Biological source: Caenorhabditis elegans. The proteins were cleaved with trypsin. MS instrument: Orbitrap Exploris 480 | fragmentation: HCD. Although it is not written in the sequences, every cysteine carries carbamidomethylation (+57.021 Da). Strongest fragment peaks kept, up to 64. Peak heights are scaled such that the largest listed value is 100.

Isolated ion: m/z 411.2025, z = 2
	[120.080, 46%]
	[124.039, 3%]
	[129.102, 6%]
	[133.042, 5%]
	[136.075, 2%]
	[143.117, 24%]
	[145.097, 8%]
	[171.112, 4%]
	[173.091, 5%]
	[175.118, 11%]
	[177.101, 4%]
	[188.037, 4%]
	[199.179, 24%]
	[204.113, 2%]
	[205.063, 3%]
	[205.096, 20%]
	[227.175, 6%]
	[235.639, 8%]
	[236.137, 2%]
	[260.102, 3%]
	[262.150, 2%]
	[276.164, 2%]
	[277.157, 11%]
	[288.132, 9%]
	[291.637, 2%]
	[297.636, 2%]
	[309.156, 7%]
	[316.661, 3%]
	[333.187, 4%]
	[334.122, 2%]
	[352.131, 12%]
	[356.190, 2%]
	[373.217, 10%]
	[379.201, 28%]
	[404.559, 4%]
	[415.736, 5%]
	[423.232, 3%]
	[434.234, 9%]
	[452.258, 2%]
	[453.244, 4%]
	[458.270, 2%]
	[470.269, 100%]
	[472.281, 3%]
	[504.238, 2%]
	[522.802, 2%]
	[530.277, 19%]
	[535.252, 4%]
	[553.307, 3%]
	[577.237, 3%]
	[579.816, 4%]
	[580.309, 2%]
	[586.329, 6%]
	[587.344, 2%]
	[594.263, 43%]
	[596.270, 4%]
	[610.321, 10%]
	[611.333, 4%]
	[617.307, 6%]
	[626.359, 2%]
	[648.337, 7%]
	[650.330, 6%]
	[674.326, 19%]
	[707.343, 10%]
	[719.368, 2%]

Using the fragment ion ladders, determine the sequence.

Converting the precursor at m/z 411.2025 (2+) to neutral mass gives 820.390 Da.

y ions: C-terminus first, starting mass water plus a proton (19.018):
y1 175.118: +156.100 = R
y2 276.164: +101.046 = T
y3 373.217: +97.053 = P
y4 470.269: +97.052 = P
y5 617.307: +147.038 = M(+15.99)
y6 674.326: +57.019 = G
Going from the last y ion to the whole peptide (MH+): 147.07 = F

Starting from a proton (1.007), the b series reads from the N-terminus:
b2 205.096: +204.089 = a gap consistent with F + G
b3 352.131: +147.035 = M(+15.99)

Matched to FGM[+15.9949]PPTR, 820.390 Da calc.

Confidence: 0.99
Ions assigned: 120.080 -> imm. F, 175.118 -> y1, 177.101 -> a2, 205.063 -> int GM[+15.9949], 205.096 -> b2, 235.639 -> y4^2, 276.164 -> y2, 277.157 -> y5-CH4SO^2, 288.132 -> b3-CH4SO, 309.156 -> y5^2, 334.122 -> b3-H2O, 352.131 -> b3, 356.190 -> y3-NH3, 373.217 -> y3, 379.201 -> parent-CH4SO^2, 452.258 -> y4-H2O, 453.244 -> y4-NH3, 470.269 -> y4, 553.307 -> y5-CH4SO, 617.307 -> y5, 674.326 -> y6